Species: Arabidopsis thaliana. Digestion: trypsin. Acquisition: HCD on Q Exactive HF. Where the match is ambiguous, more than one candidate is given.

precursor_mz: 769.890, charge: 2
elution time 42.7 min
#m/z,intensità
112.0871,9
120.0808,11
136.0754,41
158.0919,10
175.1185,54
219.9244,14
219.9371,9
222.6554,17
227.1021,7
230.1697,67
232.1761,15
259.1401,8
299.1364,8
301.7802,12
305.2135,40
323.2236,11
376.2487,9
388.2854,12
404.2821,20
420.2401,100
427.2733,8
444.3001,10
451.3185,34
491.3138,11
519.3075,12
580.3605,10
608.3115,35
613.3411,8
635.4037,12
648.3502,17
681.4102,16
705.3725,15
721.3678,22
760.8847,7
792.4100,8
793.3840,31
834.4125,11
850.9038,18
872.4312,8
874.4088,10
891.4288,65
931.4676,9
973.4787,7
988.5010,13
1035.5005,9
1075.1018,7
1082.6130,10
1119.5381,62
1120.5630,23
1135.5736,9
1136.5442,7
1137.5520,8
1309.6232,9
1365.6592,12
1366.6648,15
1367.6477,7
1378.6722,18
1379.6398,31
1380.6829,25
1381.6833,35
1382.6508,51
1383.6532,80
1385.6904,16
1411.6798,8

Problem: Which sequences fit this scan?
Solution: [TMTpro]-DVEGPEGFQTR
Posterior probability: 99%
Could also be: none

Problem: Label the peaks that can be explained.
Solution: Imm-R-NH3 (112.0871), Imm-F (120.0808), y1-NH3 (158.0919), y1 (175.1185), y2-NH3 (259.1401), cleaved tag (305.2135), b1 (420.2401), a2 (491.3138), b2 (519.3075), y5 (608.3115), b3 (648.3502), b4 (705.3725), precursor-H2O²⁺ (760.8847), y7 (834.4125), y8-NH3 (874.4088), y8 (891.4288), b6 (931.4676), y10 (1119.5381)

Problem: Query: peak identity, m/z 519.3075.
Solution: m/z 519.3075 = b2; the first 2 residues (DV), charge 1+.

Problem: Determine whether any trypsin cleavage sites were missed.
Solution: Count: 0.

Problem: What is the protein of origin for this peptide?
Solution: Aquaporin PIP2-2 (PIP2-2, P43287), residues 4 to 14 (shared; other genes: 2).